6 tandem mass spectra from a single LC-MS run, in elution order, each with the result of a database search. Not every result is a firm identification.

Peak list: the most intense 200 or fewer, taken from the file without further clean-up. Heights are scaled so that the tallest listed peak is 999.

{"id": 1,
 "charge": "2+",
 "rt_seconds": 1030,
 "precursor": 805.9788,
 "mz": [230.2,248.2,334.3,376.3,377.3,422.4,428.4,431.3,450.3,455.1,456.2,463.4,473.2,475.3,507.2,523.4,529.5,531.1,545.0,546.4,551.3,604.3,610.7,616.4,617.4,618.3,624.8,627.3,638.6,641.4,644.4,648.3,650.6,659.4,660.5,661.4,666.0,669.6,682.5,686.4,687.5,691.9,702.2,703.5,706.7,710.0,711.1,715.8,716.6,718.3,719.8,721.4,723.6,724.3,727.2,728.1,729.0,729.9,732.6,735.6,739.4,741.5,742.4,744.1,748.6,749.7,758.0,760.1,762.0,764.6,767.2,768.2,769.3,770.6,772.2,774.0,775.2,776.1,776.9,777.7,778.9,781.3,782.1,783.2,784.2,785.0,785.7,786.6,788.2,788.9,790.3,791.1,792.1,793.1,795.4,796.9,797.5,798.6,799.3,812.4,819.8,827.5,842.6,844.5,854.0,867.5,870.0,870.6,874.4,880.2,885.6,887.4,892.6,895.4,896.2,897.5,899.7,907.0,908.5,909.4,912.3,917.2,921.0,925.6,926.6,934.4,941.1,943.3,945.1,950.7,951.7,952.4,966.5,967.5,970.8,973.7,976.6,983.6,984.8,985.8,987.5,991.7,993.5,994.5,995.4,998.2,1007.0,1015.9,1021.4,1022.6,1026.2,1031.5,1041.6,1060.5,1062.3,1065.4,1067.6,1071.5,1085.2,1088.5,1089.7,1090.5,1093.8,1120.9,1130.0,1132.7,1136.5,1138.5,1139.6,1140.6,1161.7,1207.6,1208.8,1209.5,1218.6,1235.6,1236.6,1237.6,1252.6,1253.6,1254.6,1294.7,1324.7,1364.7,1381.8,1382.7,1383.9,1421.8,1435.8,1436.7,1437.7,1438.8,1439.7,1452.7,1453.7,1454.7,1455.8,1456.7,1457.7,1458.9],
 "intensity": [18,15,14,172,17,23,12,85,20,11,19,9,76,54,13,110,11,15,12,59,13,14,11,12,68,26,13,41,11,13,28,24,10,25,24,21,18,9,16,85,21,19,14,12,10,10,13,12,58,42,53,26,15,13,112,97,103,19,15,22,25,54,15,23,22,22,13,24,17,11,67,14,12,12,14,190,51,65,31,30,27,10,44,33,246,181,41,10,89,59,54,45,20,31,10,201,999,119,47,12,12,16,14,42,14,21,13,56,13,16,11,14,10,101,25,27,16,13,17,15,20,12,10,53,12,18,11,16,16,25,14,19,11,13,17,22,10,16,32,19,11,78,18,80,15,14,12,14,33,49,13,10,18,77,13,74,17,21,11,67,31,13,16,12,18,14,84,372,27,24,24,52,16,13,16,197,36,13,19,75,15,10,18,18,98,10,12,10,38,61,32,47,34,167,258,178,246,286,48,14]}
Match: (tmt)-SRPGNALYFK(tmt)
Assignment confidence: 0.99
PTMs: a TMT 6/10/11-plex tag on the N-terminus and a TMT 6/10/11-plex tag on K10 | Calculated monoisotopic mass: 1609.9346 Da | Intensity explained: 19% | Source protein: Delta-sarcoglycan (Sgcd, P82347) | Location: 95-104
Interpreted peaks:
376.3	y_1+
377.3	y_1+ 13C
473.2	b_2+
523.4	y_2+
627.3	b_4+
686.4	y_3+
687.5	y_3+ 13C
741.5	b_5+
742.4	b_5+ 13C
796.9	precursor-H2O++
799.3	y_4+
870.6	y_5+
925.6	b_7+
926.6	b_7+ 13C
1071.5	b_8-NH3+
1088.5	b_8+
1089.7	b_8+ 13C
1138.5	y_8+
1139.6	y_8+ 13C
1235.6	b_9+
1236.6	b_9+ 13C

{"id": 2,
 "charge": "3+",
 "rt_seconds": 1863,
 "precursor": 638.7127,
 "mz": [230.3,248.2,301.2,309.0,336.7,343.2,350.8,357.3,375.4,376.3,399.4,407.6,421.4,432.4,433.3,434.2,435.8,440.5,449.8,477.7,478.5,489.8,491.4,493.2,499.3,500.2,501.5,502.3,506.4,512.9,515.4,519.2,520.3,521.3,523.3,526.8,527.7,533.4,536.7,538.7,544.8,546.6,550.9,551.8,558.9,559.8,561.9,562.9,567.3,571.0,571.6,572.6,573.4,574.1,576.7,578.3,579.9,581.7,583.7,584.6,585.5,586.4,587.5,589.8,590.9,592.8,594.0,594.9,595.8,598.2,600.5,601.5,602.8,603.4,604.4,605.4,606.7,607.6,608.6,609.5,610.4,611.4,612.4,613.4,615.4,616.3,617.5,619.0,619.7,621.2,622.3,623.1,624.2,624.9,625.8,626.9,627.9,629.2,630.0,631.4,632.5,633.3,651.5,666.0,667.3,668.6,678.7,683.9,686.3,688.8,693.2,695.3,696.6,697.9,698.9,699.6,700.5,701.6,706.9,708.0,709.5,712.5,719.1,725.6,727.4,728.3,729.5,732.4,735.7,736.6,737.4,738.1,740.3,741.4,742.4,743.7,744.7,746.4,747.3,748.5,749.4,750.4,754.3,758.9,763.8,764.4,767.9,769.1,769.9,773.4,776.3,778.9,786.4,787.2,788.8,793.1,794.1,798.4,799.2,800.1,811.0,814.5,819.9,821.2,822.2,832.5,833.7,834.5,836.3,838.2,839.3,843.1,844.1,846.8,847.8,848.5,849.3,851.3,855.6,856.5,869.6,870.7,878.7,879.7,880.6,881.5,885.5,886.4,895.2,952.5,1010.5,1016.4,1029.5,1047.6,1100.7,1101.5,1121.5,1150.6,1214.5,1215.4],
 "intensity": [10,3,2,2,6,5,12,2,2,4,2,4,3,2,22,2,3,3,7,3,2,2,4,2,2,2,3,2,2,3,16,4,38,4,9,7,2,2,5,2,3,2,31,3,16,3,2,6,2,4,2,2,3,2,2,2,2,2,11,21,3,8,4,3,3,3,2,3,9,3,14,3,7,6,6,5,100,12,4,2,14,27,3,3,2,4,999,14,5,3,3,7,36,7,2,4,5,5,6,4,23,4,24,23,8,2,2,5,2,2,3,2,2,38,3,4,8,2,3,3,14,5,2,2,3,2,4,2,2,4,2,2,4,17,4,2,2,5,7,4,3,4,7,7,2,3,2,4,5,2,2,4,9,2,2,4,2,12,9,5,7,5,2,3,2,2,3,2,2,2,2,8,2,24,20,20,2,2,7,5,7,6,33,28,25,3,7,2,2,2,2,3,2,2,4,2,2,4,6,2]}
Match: (tmt)-LK(tmt)PTM(ox)AFMSGK(tmt)
Assignment confidence: 0.65
Close rivals: (tmt)-LK(tmt)PTMAFM(ox)SGK(tmt) (confidence 0.25)
Positional isomers that this scan does not fully resolve.
Source protein: Hydroxysteroid dehydrogenase-like protein 2 (Hsdl2, Q2TPA8) | Location: 456-466
Interpreted peaks under the best match:
433.3	y_2+
434.2	y_2+ 13C
520.3	y_3+
521.3	y_3+ 13C
632.5	b_7++
651.5	y_4+
697.9	b_8++

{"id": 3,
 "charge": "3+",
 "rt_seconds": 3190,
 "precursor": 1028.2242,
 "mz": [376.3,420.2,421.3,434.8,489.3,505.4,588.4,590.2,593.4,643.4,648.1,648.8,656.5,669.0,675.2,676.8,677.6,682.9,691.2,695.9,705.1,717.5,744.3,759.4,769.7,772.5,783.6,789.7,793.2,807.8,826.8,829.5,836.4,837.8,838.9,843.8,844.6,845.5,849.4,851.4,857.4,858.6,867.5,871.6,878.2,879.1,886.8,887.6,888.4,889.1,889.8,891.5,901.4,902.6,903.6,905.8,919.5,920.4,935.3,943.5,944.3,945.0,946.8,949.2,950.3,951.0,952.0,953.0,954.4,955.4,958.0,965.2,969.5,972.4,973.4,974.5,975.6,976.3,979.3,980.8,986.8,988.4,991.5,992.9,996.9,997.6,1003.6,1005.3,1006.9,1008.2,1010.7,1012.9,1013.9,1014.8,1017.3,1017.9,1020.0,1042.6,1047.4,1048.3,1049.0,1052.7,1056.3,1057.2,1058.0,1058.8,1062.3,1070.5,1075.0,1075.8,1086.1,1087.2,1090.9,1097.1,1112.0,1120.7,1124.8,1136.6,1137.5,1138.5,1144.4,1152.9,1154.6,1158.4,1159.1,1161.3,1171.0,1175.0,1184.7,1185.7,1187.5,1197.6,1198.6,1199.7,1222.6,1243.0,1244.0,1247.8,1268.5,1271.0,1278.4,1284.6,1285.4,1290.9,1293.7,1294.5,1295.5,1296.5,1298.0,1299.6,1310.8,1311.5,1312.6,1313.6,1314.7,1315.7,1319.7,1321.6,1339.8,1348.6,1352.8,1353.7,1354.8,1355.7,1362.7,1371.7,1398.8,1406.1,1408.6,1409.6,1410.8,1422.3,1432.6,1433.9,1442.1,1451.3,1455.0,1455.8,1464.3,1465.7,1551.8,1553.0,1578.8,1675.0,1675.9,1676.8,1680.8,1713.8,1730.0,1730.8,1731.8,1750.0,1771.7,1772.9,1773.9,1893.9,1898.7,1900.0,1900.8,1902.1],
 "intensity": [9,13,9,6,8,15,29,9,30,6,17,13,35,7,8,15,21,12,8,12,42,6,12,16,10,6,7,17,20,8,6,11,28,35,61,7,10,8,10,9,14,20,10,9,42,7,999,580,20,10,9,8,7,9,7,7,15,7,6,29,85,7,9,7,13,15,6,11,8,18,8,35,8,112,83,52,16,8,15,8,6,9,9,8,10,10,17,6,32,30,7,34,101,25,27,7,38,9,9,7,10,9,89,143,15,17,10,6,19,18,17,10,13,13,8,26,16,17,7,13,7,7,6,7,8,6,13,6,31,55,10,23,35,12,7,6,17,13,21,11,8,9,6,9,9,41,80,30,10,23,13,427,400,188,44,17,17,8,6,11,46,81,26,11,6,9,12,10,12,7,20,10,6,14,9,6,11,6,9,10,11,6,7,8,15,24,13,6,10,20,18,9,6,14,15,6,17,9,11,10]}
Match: (tmt)-DTPAETQPQNPPPQPAPNAWQVIK(tmt)
Assignment confidence: 0.99
PTMs: a TMT 6/10/11-plex tag on the N-terminus and a TMT 6/10/11-plex tag on K24 | Calculated monoisotopic mass: 3081.6289 Da | Intensity explained: 39% | Source protein: Putative lipid scramblase CLPTM1 (Clptm1, Q8VBZ3) | Location: 34-57
Interpreted peaks:
588.4	y_3+
837.8	y_13++
886.8	y_14++
943.5	y_15++
944.3	a_7+
972.4	b_7+
1056.3	y_17++
1184.7	y_8+
1197.6	b_9+
1294.5	b_10-NH3+
1311.5	b_10+
1312.6	b_10+ 13C
1352.8	y_10+
1730.8	b_14+
1731.8	b_14+ 13C

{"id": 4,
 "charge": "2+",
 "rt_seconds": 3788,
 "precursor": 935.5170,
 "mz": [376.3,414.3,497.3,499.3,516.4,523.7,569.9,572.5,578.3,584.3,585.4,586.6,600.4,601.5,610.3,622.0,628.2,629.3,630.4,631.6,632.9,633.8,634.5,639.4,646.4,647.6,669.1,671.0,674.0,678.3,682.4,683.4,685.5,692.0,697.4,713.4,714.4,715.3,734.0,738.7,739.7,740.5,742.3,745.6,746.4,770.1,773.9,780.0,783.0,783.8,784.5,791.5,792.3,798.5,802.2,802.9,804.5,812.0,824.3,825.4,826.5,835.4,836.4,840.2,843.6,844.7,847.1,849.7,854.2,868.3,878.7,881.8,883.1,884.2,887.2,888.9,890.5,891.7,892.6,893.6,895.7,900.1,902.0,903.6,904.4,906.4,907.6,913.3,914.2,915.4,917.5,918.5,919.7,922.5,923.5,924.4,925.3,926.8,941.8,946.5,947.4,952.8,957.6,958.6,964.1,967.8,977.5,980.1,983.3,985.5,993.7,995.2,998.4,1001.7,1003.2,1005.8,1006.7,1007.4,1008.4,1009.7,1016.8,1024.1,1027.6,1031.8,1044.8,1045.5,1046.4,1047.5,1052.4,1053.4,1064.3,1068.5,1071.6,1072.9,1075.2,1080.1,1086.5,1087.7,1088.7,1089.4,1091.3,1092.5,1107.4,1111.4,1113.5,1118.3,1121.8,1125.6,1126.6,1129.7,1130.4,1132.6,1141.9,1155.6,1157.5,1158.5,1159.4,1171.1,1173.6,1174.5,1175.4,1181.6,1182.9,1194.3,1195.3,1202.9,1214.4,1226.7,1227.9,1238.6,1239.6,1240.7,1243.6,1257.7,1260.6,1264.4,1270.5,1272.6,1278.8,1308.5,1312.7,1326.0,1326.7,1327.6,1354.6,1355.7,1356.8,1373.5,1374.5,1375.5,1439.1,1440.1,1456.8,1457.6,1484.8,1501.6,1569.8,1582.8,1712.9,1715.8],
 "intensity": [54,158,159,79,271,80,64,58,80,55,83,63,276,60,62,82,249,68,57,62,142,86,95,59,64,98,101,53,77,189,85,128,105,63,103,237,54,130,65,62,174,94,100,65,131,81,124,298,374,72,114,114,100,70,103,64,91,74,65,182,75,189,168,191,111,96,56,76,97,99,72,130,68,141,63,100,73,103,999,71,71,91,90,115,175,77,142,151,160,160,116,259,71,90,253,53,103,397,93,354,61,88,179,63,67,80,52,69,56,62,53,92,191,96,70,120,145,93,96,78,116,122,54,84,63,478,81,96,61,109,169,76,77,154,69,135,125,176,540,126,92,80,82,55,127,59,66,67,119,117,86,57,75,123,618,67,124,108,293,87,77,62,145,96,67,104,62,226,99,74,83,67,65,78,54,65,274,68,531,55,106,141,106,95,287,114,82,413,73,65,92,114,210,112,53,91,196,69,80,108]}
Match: (tmt)-ALWLAENQAQPMLR
Assignment confidence: 0.99
PTMs: a TMT 6/10/11-plex tag on the N-terminus | Calculated monoisotopic mass: 1869.0134 Da | Intensity explained: 19% | Source protein: Protein scribble homolog (Scrib, Q80U72) | Location: 384-397
Interpreted peaks:
414.3	b_2+
499.3	y_4-NH3+
516.4	y_4+
600.4	b_3+
601.5	b_3+ 13C
685.5	a_4+
697.4	y_6-H2O+
713.4	b_4+
714.4	b_4+ 13C
715.3	y_6+
784.5	b_5+
926.8	precursor-H2O++
957.6	y_8+
958.6	y_8+ 13C
1027.6	b_7+
1068.5	y_9-H2O+
1086.5	y_9+
1155.6	b_8+
1157.5	y_10+
1158.5	y_10+ 13C
1226.7	b_9+
1270.5	y_11+
1354.6	b_10+
1355.7	b_10+ 13C
1456.8	y_12+
1457.6	y_12+ 13C
1569.8	y_13+
1582.8	b_12+

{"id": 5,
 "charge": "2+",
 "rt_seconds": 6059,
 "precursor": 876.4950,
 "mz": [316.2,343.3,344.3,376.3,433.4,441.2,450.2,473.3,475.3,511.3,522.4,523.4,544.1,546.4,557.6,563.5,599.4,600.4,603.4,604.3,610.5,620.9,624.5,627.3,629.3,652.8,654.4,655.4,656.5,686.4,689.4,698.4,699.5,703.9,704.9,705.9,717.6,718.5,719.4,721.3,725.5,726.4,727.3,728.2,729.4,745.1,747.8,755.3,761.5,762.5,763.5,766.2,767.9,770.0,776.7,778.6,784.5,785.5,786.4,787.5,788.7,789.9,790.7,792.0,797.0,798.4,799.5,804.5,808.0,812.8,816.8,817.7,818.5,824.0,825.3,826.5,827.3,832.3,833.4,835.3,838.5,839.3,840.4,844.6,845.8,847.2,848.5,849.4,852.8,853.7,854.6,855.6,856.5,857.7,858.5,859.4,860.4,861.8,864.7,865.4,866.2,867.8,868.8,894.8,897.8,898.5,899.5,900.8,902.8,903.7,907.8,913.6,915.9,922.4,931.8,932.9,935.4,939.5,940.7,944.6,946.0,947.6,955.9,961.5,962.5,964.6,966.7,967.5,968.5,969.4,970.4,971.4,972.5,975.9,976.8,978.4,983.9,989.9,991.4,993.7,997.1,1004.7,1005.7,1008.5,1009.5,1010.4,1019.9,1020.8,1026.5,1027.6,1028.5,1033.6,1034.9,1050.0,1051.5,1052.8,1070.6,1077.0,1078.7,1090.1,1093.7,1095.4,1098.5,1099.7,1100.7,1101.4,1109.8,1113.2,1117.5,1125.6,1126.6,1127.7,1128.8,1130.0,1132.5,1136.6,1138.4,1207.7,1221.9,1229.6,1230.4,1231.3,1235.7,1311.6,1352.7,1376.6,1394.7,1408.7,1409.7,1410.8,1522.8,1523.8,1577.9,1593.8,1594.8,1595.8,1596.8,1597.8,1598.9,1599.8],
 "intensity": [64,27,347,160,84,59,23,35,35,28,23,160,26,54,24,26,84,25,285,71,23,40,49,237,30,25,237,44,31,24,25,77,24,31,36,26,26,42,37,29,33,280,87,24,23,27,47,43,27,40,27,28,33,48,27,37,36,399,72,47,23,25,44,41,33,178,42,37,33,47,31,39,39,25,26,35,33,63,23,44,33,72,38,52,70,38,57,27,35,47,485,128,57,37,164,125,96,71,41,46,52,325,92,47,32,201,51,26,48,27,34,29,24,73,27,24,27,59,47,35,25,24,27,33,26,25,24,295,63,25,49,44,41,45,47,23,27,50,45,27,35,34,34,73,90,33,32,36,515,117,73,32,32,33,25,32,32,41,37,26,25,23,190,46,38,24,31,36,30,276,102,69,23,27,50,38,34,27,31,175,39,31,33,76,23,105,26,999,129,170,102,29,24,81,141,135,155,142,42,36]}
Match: (tmt)-NPWVQIMMFK(tmt)
Assignment confidence: 0.99
PTMs: a TMT 6/10/11-plex tag on the N-terminus and a TMT 6/10/11-plex tag on K10 | Calculated monoisotopic mass: 1750.9668 Da | Intensity explained: 47% | Source protein: Small ribosomal subunit protein mS25 (Mrps25, Q9D125) | Location: 59-68
Interpreted peaks:
316.2	a_1+
344.3	b_1+
376.3	y_1+
441.2	b_2+
523.4	y_2+
599.4	a_3+
627.3	b_3+
654.4	y_3+
655.4	y_3+ 13C
698.4	a_4+
726.4	b_4+
727.3	b_4+ 13C
785.5	y_4+
786.4	y_4+ 13C
854.6	b_5+
855.6	b_5+ 13C
867.8	precursor-H2O++
898.5	y_5+
899.5	y_5+ 13C
967.5	b_6+
968.5	b_6+ 13C
1009.5	y_6-NH3+
1010.4	y_6-NH3+ 13C
1026.5	y_6+
1027.6	y_6+ 13C
1098.5	b_7+
1099.7	b_7+ 13C
1125.6	y_7+
1126.6	y_7+ 13C
1229.6	b_8+
1230.4	b_8+ 13C
1376.6	b_9+
1408.7	y_9+
1409.7	y_9+ 13C

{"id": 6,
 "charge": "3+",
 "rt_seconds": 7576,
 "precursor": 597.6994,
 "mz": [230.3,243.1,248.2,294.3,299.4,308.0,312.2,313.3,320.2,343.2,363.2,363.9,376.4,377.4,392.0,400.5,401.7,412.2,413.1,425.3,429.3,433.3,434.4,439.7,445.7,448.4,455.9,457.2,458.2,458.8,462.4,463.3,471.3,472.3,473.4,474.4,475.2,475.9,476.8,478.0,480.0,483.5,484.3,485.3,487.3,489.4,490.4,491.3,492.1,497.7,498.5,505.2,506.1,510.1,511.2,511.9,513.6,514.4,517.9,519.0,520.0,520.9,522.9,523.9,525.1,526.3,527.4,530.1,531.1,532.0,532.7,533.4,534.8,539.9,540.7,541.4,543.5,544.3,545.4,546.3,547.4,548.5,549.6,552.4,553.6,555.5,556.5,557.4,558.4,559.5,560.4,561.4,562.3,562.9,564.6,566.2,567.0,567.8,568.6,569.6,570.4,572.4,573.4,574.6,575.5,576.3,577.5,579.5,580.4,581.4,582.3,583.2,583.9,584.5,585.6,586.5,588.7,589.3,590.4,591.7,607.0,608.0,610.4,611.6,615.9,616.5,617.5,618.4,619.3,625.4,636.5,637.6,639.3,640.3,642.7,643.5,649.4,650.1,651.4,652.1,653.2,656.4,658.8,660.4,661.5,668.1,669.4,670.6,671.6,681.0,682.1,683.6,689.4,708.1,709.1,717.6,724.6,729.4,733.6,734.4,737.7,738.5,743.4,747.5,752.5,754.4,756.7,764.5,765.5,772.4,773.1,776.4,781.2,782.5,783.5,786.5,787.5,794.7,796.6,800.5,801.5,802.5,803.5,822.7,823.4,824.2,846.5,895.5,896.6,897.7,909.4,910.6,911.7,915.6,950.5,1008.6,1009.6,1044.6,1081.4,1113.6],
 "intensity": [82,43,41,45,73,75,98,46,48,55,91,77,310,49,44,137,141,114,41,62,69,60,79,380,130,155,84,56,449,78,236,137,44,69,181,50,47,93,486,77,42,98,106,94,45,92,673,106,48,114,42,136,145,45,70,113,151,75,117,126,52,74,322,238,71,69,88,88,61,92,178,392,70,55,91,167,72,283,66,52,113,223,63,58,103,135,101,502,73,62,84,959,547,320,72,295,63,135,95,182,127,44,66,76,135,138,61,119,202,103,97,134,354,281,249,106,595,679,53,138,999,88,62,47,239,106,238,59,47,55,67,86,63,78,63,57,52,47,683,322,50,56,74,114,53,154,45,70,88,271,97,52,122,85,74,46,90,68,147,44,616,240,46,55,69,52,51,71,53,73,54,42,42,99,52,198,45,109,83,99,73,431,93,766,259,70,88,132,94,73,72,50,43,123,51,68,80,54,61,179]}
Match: (tmt)-QLFALLESVANK(tmt)
Assignment confidence: 0.90
PTMs: a TMT 6/10/11-plex tag on the N-terminus and a TMT 6/10/11-plex tag on K12 | Calculated monoisotopic mass: 1790.0708 Da | Intensity explained: 23% | Source protein: Midasin (Mdn1, A2ANY6) | Location: 2617-2628
Interpreted peaks:
376.4	y_1+
377.4	y_1+ 13C
458.2	b_6++
471.3	b_2+
490.4	y_2+
491.3	y_2+ 13C
522.9	b_7++
557.4	b_8-H2O++
561.4	y_3+
607.0	b_9-H2O++
615.9	b_9++
651.4	b_10++
660.4	y_4+
661.5	y_4+ 13C
689.4	b_4+
747.5	y_5+
802.5	b_5+
803.5	b_5+ 13C
915.6	b_6+
1044.6	b_7+

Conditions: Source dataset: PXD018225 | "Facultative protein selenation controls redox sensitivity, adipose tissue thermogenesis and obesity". Sample source (organism): Mus musculus. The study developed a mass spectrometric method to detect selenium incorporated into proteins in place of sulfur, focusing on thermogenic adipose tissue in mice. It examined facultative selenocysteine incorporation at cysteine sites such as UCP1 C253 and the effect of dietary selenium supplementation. Proteins were digested with trypsin. Peptides were fragmented with CID and the spectra were recorded on LTQ Orbitrap Velos. Fragment m/z values are accurate only to about 0.5.